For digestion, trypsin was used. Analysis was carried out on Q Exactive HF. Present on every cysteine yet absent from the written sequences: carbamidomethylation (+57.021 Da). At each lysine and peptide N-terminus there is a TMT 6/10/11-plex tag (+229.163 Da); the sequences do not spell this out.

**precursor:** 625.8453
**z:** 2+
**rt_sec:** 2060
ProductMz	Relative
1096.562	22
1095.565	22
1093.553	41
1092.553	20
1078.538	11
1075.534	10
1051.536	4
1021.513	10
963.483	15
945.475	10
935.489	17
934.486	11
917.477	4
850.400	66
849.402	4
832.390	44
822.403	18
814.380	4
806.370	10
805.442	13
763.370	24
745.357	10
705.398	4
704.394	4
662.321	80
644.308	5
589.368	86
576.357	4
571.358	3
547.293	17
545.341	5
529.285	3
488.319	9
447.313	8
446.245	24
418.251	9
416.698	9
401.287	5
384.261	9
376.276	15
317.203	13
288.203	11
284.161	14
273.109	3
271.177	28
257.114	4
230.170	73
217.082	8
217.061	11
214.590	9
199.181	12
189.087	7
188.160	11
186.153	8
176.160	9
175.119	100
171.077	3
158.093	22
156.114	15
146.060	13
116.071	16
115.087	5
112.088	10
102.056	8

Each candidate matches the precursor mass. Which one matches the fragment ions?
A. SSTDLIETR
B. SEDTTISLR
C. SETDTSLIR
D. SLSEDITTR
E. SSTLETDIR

Option C, SETDTSLIR. Matches among the b and y ions: 3 for A, 11 for B, 15 for C, 3 for D and 5 for E.

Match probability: 99%
Annotation: 102.056 = imm(E); 112.088 = imm(R-NH3); 158.093 = y1-NH3; 171.077 = int(TS-H2O); 175.119 = y1; 189.087 = int(TS); 217.082 = int(TD); 230.170 = whole tag; 271.177 = y2-NH3; 288.203 = y2; 317.203 = b1; 384.261 = y3-NH3; 401.287 = y3; 418.251 = a2; 446.245 = b2; 488.319 = y4; 529.285 = b3-H2O; 547.293 = b3; 571.358 = y5-H2O; 589.368 = y5; 644.308 = b4-H2O; 662.321 = b4; 704.394 = y6; 745.357 = b5-H2O; 763.370 = b5; 805.442 = y7; 822.403 = a6; 832.390 = b6-H2O; 850.400 = b6; 934.486 = y8; 935.489 = a7; 945.475 = b7-H2O; 963.483 = b7